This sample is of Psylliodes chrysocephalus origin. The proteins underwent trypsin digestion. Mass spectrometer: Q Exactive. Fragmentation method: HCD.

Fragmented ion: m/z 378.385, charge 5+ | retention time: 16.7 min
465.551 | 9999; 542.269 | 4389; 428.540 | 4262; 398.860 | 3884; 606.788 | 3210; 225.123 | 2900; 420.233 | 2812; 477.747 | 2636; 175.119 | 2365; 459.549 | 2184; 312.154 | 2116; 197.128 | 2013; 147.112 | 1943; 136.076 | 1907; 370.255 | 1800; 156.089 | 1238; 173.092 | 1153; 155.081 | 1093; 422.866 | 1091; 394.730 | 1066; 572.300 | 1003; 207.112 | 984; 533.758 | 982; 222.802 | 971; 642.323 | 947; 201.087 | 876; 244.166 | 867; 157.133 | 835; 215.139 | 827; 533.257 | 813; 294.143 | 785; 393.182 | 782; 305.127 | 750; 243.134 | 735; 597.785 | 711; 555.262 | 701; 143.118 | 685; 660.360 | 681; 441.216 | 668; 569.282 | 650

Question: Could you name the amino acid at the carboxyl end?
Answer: Arginine (R).

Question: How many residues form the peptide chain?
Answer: Its length is 15 residues.

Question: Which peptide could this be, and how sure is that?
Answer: ELSFQAEEDRKNHER (prob. 0.99)

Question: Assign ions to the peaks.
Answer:
| m/z | ion |
|---|---|
| 542.269 | y8++ |
| 428.540 | y10+++ |
| 606.788 | y9++ |
| 225.123 | b2-H2O+ |
| 420.233 | y6++ |
| 477.747 | y7++ |
| 175.119 | y1+ |
| 312.154 | b3-H2O+ |
| 173.092 | int. AE-CO |
| 533.758 | y8-NH3++ |
| 201.087 | int. AE |
| 215.139 | a2+ |
| 533.257 | y8-H2O++ |
| 243.134 | b2+ |
| 597.785 | y9-H2O++ |
| 555.262 | y4+ |
| 441.216 | y3+ |